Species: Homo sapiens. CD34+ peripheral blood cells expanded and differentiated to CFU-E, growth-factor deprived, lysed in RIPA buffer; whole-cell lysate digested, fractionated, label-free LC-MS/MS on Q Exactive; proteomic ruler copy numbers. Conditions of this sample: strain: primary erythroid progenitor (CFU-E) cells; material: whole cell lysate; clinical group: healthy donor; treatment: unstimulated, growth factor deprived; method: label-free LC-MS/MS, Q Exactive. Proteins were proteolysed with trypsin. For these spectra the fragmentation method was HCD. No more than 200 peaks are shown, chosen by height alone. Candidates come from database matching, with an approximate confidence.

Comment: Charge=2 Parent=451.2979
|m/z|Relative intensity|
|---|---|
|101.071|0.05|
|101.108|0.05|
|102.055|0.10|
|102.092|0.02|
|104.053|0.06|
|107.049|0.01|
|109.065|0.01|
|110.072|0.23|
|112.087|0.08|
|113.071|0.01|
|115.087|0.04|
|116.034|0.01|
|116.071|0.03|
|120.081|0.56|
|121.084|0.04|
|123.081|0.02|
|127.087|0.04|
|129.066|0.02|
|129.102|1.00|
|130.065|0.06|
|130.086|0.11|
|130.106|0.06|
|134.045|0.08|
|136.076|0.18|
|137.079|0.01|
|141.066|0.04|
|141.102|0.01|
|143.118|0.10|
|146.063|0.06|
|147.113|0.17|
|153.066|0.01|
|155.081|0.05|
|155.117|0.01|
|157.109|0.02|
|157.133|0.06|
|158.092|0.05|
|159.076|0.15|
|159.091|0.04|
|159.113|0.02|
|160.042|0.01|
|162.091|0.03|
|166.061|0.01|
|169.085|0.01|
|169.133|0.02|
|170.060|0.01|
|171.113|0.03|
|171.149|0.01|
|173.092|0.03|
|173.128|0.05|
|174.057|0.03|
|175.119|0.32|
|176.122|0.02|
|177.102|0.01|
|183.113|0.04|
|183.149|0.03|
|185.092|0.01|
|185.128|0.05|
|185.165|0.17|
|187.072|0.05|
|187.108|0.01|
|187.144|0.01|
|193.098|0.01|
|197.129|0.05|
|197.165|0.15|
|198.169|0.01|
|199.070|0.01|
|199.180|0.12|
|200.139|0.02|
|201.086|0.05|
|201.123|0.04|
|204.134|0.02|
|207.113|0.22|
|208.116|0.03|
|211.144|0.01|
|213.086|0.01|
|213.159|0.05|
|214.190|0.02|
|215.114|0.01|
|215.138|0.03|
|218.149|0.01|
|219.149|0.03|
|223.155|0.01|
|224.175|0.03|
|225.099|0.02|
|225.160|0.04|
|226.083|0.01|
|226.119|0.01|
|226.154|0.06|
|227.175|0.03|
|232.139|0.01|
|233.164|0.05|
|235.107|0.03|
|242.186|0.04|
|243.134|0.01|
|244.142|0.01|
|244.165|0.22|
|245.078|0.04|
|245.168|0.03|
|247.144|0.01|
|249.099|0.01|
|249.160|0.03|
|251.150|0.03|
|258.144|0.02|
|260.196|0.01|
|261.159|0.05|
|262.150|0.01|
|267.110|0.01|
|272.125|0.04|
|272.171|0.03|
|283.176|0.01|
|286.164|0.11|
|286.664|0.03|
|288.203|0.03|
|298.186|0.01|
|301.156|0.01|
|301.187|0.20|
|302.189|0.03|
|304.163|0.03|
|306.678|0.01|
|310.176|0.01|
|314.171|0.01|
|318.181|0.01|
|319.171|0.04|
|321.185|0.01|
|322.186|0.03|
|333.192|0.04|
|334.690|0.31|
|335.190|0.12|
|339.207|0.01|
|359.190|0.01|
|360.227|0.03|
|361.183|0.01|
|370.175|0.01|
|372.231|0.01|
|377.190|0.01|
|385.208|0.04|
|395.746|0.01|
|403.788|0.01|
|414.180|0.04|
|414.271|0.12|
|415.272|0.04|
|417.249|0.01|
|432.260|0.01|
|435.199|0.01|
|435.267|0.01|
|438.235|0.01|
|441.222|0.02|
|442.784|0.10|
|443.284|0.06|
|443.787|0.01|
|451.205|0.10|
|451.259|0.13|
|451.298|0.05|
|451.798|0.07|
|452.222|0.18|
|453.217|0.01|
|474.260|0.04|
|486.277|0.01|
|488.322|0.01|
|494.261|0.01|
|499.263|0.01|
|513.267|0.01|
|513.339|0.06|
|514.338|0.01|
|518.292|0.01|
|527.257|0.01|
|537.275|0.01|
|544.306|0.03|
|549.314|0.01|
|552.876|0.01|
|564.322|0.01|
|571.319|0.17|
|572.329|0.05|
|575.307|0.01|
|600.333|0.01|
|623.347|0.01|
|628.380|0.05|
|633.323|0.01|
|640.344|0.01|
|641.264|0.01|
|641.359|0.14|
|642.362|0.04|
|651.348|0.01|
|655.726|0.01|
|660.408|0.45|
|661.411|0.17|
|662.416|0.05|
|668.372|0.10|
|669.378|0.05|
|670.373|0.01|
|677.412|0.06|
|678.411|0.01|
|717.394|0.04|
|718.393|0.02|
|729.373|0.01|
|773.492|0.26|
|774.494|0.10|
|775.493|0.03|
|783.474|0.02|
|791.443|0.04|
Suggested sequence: KIFVLGPK
Posterior probability: 99%
Modifications: none | Molecular formula: C45H76N10O9 | Bond coverage: 7 of 7 | Organism: Homo sapiens | Measured neutral mass: 900.581 Da | Residues whose order the peaks leave open: none
Annotated peaks: 129.102 y1-H2O+ | 120.081 Imm-F | 660.408 y6+ | 773.492 y7+ | 244.165 y2+ | 301.187 y3+ | 147.113 y1+ | 661.411 y6+ isotope | 414.271 y4+ | 130.086 y1-NH3+ | 442.784 parent-NH3++ | 774.494 y7+ isotope | 226.154 y2-H2O+ | 513.339 y5+ | 130.106 y1-H2O+ isotope | 443.284 parent-NH3++ isotope | 451.298 parent++ | 101.108 a1+ | 662.416 y6+ 2nd isotope | 121.084 Imm-F isotope | 242.186 b2+ | 225.160 b2-NH3+ | 415.272 y4+ isotope | 360.227 internal IFV | 775.493 y7+ 2nd isotope | 224.175 b2-H2O+ | 245.168 y2+ isotope | 302.189 y3+ isotope | 214.190 a2+ | 283.176 y3-H2O+ | 417.249 internal FVLG | 514.338 y5+ isotope | 488.322 b4+ | 443.787 parent-NH3++ 2nd isotope | 372.231 b3-NH3+